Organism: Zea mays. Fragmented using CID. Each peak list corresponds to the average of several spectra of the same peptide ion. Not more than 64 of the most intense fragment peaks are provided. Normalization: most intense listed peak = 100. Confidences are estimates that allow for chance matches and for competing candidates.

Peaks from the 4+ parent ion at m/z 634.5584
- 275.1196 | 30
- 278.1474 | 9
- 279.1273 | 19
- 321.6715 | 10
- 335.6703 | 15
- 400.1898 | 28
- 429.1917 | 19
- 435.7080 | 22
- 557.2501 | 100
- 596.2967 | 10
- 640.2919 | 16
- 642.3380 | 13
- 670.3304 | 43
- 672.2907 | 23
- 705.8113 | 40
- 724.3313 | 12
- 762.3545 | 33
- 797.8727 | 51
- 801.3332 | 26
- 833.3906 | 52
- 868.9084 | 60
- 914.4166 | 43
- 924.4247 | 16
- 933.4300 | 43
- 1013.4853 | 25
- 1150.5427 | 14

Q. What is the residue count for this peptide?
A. Number of residues: 23.

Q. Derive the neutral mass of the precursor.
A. That works out to 2534.204 Da: (m/z − 1.00728) × 4.

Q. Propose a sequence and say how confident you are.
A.
- HHPGQIEAAAIMEHVLEGSSYMK: very high

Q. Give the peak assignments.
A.
275.1196: b2+
278.1474: y2+
279.1273: b5++
335.6703: b6++
400.1898: b7++
429.1917: b4+
435.7080: b8++
557.2501: b5+
596.2967: int(PGQIEA)
640.2919: y11++
642.3380: a6+
670.3304: b6+
672.2907: y6+
705.8113: y12++
762.3545: y13++
797.8727: y14++
801.3332: y7+
833.3906: y15++
868.9084: y16++
914.4166: y8+
924.4247: b9-NH3+
933.4300: y17++
1013.4853: y9+
1150.5427: y10+